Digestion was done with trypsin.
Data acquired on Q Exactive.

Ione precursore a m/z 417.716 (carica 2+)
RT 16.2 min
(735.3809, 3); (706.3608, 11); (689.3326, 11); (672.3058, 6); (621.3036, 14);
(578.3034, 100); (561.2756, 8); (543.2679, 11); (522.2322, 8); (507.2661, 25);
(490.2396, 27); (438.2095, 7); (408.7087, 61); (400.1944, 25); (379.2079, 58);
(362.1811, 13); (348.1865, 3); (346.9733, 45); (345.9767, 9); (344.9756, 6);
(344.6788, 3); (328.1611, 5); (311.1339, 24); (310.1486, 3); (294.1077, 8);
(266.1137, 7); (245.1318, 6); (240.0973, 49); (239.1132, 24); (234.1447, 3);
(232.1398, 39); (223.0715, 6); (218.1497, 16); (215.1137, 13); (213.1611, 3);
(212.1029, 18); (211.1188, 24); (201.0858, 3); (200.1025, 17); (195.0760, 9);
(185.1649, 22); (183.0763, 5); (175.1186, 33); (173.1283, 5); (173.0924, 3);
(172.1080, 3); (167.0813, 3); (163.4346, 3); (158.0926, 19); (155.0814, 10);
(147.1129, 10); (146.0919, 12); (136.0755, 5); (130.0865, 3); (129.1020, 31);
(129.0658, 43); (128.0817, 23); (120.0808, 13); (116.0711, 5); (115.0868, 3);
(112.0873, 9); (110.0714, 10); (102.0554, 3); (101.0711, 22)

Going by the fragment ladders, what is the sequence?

Converting the precursor at m/z 417.716 (2+) to neutral mass gives 833.417 Da.

We read the y series from the C-terminus, starting from water plus a proton (19.018):
y1 175.1186: +156.1008 = R
y2 232.1398: +57.0212 = G
y3 379.2079: +147.0681 = F
y4 507.2661: +128.0582 = Q
y5 578.3034: +71.0373 = A
y6 706.3608: +128.0574 = Q
MH+ exceeds the last y ion by 128.06, corresponding to Q

Matched to QQAQFGR, 833.414 Da calc.

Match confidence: very high, 99%
Peak labels: 175.1186 [y1]; 232.1398 [y2]; 379.2079 [y3]; 507.2661 [y4]; 578.3034 [y5]; 706.3608 [y6]; 328.1611 [b3]; 158.0926 [y1-NH3]; 215.1137 [y2-NH3]; 362.1811 [y3-NH3]; 490.2396 [y4-NH3]; 561.2756 [y5-NH3]; 689.3326 [y6-NH3]; 239.1132 [b2-H2O]; 240.0973 [b2-NH3]; 310.1486 [b3-H2O]; 311.1339 [b3-NH3]; 438.2095 [b4-H2O]; 101.0711 [a1]; 408.7087 [precursor-H2O++]; 172.1080 [internal QA-CO]; 200.1025 [internal QA]; 112.0873 [immonium R-NH3]; 120.0808 [immonium F]